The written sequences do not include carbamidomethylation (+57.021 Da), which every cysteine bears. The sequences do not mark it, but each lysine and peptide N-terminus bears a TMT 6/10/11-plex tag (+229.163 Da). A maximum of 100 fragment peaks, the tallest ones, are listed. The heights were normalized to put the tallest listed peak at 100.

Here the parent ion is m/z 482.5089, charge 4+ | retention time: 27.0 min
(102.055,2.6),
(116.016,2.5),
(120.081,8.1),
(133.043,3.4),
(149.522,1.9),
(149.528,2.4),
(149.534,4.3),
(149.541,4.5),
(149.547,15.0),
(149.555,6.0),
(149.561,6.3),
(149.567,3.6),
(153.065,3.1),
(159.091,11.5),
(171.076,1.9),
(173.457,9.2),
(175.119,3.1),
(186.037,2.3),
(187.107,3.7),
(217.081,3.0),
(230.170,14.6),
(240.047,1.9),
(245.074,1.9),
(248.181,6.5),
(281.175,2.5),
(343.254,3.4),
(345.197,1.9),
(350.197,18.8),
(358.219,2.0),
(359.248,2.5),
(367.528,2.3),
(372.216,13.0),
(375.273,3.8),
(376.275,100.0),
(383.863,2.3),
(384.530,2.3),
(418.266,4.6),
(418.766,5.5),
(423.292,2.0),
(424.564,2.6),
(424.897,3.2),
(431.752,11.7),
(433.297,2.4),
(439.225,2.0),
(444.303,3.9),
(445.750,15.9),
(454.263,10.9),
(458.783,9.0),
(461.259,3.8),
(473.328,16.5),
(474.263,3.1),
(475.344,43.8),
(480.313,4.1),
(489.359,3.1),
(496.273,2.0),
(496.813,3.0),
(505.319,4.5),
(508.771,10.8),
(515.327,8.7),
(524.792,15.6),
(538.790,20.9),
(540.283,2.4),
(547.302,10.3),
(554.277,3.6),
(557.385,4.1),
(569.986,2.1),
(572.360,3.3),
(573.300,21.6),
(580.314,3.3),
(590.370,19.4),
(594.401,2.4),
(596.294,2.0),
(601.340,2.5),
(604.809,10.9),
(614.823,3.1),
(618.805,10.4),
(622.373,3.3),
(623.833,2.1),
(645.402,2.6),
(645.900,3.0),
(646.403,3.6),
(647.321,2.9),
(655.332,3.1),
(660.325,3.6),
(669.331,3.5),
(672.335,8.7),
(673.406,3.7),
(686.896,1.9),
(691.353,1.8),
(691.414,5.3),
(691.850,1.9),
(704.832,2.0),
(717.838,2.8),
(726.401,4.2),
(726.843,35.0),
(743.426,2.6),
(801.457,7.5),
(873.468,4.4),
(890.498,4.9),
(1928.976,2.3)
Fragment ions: y1 at 376.275, y2 at 475.344, y3 at 590.370, y4 at 691.414, b1 at 345.197, b4 at 743.426, b4++ at 372.216, b5 at 890.498, b5++ at 445.750, b6++ at 538.790, b7++ at 618.805, b8++ at 669.331, b9++ at 726.843, y1-NH3 at 359.248, y3-H2O at 572.360, y4-H2O at 673.406, b4-NH3 at 726.401, b5-NH3 at 873.468, b8-H2O++ at 660.325, b9-H2O++ at 717.838, TD internal at 217.081, imm E at 102.055, imm F at 120.081, imm C(cam) at 133.043, imm W at 159.091, intact tag at 230.170
Putative peptide: DRLEFWCTDVK (prob. 99%)
Modified residues: only the fixed ones
Elemental formula: C81[13C]8H137N19[15N]2O24S
Precursor error: -0.5 ppm
Share of listed intensity explained: 49%
Bonds covered: 8 of 10
Species: Homo sapiens
Neutral mass: 1926.006 Da
Residues the ladder does not order: R2-E4

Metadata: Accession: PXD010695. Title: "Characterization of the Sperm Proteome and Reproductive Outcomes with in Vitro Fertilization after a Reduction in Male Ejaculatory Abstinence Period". The sample material stems from Homo sapiens. Sample conditions: material: sperm from semen; clinical group: normal. Digestion enzyme: trypsin. How were the spectra acquired? On Orbitrap Fusion, using HCD.